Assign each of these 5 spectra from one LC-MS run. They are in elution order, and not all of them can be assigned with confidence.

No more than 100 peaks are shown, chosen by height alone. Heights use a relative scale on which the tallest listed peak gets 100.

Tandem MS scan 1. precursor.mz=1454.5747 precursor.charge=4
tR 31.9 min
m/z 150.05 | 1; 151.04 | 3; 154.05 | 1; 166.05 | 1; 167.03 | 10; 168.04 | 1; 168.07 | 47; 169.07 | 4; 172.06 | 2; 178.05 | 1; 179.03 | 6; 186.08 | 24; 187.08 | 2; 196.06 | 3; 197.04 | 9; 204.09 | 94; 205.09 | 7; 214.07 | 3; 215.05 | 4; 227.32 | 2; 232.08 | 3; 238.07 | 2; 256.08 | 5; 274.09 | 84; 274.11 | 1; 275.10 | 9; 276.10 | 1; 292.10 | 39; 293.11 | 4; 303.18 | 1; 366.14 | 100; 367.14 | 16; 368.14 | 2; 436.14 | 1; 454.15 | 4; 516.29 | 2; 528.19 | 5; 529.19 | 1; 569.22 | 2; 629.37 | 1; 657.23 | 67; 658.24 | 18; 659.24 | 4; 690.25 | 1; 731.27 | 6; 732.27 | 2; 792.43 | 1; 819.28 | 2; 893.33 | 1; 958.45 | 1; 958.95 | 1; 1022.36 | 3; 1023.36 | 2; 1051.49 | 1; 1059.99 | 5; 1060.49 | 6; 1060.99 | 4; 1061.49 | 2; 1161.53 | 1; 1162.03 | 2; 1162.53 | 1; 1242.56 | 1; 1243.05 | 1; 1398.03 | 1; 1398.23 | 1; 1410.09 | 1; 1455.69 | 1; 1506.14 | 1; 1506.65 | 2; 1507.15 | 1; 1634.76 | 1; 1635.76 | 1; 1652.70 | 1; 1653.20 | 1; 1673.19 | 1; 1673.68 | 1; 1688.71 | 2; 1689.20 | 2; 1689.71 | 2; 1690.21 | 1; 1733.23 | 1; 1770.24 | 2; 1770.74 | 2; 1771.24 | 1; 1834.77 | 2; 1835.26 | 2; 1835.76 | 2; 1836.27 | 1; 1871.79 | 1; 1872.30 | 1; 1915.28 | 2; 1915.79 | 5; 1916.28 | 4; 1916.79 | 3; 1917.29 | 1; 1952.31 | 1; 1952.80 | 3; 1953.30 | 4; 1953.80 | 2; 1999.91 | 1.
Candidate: unassigned
Neutral mass: 5814.270 Da

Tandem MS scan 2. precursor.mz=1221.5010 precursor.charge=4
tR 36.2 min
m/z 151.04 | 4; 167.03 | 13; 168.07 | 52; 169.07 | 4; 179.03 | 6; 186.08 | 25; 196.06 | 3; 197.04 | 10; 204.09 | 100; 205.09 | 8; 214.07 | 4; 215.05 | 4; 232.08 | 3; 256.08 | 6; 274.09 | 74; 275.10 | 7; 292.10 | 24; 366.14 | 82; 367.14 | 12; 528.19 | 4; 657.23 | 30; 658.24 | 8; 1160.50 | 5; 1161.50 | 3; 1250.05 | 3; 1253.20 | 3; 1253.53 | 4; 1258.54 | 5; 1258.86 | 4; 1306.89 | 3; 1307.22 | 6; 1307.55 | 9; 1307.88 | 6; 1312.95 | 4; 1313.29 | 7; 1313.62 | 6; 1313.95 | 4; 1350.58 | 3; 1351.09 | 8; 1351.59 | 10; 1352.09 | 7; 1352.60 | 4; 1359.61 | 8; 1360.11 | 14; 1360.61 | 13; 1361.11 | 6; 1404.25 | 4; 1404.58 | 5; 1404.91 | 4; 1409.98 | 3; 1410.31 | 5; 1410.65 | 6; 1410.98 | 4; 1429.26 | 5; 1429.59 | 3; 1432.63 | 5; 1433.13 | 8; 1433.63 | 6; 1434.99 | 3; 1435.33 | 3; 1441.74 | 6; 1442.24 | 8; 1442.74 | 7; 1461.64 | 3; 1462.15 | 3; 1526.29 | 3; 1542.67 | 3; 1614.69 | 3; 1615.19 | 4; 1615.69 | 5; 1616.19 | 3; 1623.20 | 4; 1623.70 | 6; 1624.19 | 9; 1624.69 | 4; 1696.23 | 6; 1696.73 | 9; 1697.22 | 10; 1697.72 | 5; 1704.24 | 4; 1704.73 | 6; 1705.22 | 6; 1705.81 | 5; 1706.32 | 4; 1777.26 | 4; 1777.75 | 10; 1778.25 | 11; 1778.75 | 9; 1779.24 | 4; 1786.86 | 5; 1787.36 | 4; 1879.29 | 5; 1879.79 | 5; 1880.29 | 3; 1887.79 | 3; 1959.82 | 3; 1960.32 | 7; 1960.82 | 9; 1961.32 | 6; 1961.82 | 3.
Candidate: QQQHLFGSNVTDC[Carbamidomethyl]SGNFC[Carbamidomethyl]LFR with an N-glycan of about 2368 Da, composition not settled (good, 90%)
Neutral mass: 4881.975 Da
Annotated peaks:
HexNAc: 204.09
HexHexNAc: 366.14
NeuAc-H2O: 274.09
HexNAc-2H2O: 168.07
HexHexNAcNeuAc: 657.23
HexNAc-H2O: 186.08
NeuAc: 292.10
Y1(2+) isotope: 1360.11
Y1(2+) 2nd isotope: 1360.61
HexHexNAc isotope: 367.14
Y4(2+) 2nd isotope: 1624.19
HexNAc isotope: 205.09
Y1(2+): 1359.61
Y1+Fuc(2+) isotope: 1433.13
HexHexNAcNeuAc isotope: 658.24
NeuAc-H2O isotope: 275.10
Y4(2+) isotope: 1623.70
Y5(2+) 2nd isotope: 1705.22
Y5(2+) isotope: 1704.73
Y1+Fuc(2+) 2nd isotope: 1433.63
Y1(2+) 3rd isotope: 1361.11
y9: 1160.50
Y1+Fuc(2+): 1432.63
Hex2HexNAc: 528.19
HexNAc-2H2O isotope: 169.07
Y4(2+) 3rd isotope: 1624.69
Y4(2+): 1623.20
Y5(2+): 1704.24
y9 isotope: 1161.50

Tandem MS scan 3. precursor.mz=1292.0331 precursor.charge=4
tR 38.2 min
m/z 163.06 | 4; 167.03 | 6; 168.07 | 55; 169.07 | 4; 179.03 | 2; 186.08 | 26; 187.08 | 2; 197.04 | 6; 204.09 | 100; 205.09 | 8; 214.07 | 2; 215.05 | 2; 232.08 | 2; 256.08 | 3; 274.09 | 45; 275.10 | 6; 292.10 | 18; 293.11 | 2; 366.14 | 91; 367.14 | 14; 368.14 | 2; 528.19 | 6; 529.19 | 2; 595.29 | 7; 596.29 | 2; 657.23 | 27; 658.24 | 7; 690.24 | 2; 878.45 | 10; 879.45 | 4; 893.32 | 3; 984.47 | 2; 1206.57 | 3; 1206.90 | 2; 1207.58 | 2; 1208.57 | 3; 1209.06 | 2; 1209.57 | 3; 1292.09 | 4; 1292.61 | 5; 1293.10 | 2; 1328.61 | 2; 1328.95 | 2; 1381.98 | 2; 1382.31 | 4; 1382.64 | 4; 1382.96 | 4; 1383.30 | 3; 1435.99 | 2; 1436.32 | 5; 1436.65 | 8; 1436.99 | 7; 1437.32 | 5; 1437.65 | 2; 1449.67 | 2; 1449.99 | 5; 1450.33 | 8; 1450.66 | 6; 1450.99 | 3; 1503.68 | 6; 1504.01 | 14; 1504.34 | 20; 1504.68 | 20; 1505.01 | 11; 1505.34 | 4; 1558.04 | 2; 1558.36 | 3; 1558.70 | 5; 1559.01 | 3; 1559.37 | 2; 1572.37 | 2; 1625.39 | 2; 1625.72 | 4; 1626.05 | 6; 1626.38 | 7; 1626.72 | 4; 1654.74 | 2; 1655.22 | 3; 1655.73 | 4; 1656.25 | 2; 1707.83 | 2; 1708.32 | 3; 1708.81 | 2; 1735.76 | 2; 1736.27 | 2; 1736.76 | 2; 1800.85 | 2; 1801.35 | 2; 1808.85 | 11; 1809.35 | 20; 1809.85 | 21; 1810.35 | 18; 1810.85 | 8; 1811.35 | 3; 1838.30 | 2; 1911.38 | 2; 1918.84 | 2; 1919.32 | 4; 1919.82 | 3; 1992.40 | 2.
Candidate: no reliable match
Neutral mass: 5164.103 Da

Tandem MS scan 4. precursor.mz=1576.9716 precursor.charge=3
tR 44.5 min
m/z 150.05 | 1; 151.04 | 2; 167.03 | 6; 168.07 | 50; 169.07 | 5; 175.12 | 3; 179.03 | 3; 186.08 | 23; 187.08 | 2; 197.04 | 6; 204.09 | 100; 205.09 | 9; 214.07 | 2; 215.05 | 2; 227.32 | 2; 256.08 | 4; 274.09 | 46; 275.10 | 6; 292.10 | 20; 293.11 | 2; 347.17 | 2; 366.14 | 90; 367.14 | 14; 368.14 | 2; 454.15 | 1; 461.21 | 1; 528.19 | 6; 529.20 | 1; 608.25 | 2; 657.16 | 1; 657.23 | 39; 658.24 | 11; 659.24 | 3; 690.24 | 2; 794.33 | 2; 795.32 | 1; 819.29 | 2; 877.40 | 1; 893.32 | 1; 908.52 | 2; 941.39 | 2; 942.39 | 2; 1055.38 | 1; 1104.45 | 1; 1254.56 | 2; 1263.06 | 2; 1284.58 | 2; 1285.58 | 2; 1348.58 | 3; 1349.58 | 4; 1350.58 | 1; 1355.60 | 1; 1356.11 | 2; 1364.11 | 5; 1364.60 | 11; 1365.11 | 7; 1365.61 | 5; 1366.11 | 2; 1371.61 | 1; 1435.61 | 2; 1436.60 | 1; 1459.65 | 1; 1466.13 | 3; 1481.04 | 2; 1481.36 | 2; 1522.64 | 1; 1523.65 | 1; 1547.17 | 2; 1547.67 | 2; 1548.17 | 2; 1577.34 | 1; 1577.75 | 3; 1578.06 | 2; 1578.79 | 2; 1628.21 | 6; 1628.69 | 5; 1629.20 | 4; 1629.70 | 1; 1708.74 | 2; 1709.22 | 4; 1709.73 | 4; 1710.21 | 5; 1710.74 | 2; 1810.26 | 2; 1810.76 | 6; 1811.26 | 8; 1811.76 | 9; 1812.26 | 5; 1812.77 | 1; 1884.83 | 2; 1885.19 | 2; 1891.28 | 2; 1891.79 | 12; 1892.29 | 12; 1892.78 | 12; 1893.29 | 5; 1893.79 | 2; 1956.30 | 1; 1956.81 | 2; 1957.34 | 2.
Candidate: not identified
Neutral mass: 4727.893 Da

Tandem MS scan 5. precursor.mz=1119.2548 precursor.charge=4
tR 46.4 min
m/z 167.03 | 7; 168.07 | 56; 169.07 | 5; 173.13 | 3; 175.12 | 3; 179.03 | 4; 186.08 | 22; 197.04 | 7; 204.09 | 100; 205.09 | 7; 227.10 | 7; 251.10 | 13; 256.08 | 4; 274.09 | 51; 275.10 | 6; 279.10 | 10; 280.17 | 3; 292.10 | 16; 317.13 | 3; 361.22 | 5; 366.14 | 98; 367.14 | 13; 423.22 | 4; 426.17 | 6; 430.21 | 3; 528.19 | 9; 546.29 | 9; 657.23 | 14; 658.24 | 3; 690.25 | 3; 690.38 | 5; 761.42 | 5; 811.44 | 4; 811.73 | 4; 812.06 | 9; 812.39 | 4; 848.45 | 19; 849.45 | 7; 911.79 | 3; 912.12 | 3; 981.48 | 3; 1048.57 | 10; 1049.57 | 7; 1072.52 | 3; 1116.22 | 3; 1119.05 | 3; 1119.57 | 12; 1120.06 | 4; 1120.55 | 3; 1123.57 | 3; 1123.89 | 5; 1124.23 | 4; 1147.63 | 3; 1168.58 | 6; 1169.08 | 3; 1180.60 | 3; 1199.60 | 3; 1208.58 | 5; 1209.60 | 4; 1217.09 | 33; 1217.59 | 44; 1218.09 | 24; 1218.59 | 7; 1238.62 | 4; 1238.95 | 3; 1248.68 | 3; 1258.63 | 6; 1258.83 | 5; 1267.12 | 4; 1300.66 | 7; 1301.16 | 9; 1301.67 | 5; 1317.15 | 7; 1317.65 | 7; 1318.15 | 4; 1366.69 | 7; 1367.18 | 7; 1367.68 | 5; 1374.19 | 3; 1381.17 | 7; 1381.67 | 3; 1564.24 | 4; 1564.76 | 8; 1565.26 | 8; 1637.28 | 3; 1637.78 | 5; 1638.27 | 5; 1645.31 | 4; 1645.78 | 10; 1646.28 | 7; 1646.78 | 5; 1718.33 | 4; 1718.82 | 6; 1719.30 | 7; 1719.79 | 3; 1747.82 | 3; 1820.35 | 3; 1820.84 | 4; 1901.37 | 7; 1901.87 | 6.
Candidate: GC[Carbamidomethyl]VLLSYLNETVTVSASLESVR plus an N-glycan near 2077 Da; its composition is open (good, 90%)
Neutral mass: 4472.990 Da
Annotated peaks:
HexNAc: 204.09
HexHexNAc: 366.14
HexNAc-2H2O: 168.07
HexNAc-H2O: 186.08
y8: 848.45
HexHexNAc isotope: 367.14
SY internal: 251.10
y10: 1048.57
Hex2HexNAc: 528.19
Y1(2+) isotope: 1301.16
Y1(2+): 1300.66
HexNAc isotope: 205.09
y10 isotope: 1049.57
y8 isotope: 849.45
y6: 690.38
Y1(2+) 2nd isotope: 1301.67
HexNAc-2H2O isotope: 169.07
y7: 761.42
y3: 361.22
Y4(2+): 1564.24
y11: 1147.63
b3: 317.13
b4: 430.21
y1: 175.12
y12: 1248.68

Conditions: Digestion: trypsin. Fragmentation was carried out by HCD.